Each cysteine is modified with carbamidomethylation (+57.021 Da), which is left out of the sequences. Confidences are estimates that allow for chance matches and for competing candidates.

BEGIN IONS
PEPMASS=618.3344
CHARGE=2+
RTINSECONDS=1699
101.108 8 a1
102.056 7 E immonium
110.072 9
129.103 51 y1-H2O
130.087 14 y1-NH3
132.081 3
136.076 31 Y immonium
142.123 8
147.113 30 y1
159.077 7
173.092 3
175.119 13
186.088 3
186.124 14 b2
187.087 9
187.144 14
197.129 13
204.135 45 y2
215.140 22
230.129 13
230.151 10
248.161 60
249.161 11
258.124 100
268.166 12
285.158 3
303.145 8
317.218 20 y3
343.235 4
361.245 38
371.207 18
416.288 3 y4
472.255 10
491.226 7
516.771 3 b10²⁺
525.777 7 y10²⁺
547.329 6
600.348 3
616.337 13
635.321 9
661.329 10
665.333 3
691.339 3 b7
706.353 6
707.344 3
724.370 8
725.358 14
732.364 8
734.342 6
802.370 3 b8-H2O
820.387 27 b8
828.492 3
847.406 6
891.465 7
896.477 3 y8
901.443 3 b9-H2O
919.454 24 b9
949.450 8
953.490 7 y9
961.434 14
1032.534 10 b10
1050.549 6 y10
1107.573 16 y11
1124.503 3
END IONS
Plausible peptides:
- KGPGTSYEVIGK: 99%
Calculated monoisotopic mass: 1234.6558 Da; Mass error: -1.2 ppm; Cleavages seen: 9 of 11; Observed mass: 1234.654 Da

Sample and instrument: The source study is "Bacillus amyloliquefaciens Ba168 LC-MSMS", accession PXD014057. The sample material stems from Bacillus amyloliquefaciens. Conditions of this sample: strain: Ba168 (CGMCC 6462); material: culture supernatant proteins; medium: inorganic nitrogen medium (glucose, ammonium sulfate); time: 72 h; extract: ammonium sulfate precipitate, tryptic digest. The digesting enzyme was trypsin. The mass spectrometer used for acquisition was Q Exactive.